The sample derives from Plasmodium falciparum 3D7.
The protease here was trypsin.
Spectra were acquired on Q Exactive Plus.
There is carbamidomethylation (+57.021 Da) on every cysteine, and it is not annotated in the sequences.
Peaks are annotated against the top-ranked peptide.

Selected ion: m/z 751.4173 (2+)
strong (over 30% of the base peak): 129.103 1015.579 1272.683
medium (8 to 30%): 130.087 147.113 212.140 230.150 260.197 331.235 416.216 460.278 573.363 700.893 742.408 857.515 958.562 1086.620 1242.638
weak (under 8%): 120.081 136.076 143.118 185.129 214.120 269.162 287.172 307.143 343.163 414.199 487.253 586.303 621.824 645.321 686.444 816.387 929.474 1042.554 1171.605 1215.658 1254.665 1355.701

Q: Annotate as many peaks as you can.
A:
129.103 → y1-H2O+
130.087 → y1-NH3+
147.113 → y1+
185.129 → int(AI)
212.140 → b2-H2O+
230.150 → b2+
260.197 → y2+
269.162 → b3-H2O+
287.172 → b3+
331.235 → y3+
343.163 → b8-NH3++
416.216 → b4+
460.278 → y4+
487.253 → b5+
573.363 → y5+
586.303 → b12++
621.824 → b13++
645.321 → b7+
686.444 → y6+
700.893 → y14++
742.408 → parent-H2O++
816.387 → b9+
857.515 → y8+
929.474 → b10+
958.562 → y9+
1015.579 → y10+
1042.554 → b11+
1086.620 → y11+
1171.605 → b12+
1215.658 → y12+
1242.638 → b13+
1254.665 → y13-H2O+
1272.683 → y13+

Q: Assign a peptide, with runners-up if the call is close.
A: TKGEAGTGNIIEAIK (prob. 99%)

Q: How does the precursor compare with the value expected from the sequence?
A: With a calculated m/z of 751.4147, the error comes to +3.5 ppm.